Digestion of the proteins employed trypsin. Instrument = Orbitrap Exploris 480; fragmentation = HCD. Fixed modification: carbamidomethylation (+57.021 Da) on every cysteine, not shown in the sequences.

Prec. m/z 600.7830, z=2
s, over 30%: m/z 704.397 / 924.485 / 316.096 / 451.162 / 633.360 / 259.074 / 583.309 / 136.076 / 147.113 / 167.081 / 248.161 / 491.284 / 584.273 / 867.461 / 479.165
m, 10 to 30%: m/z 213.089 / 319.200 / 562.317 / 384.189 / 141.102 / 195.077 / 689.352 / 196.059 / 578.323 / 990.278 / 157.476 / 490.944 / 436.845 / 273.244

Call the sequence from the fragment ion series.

Charge 2+ and m/z 600.7830 put the neutral mass of the precursor at 1199.551 Da.

The y ladder begins at 19.018 (water plus a proton) and is read from the C-terminus:
y1 147.113: +128.095 = K
y2 248.161: +101.048 = T
y3 319.200: +71.039 = A
y5 491.284: +172.084 = perhaps A + T (order unknown)
y6 562.317: +71.033 = A
y7 633.360: +71.043 = A
y8 704.397: +71.037 = A
y9 867.461: +163.064 = Y
y10 924.485: +57.024 = G
End of the y ladder to MH+: 276.07 = perhaps E + M(+15.99) (order unknown)

What the steps support is [276.07 Da]GYAAA[172.084 Da]ATK; they leave the rest open.

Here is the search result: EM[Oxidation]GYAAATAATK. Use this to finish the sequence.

276.07 Da is EM[Oxidation], whose residues add up to 276.078.
172.084 Da is TA, whose residues add up to 172.085.
The peptide's calculated mass is 1199.549 Da.

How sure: near certain
Matched peaks: y1 = 147.113; y2 = 248.161; y3 = 319.200; y5 = 491.284; y6 = 562.317; y7 = 633.360; y8 = 704.397; y9 = 867.461; y10 = 924.485; b2-CH4SO = 213.089; b2-H2O = 259.074; b3-H2O = 316.096; b4-H2O = 479.165; Imm-Y = 136.076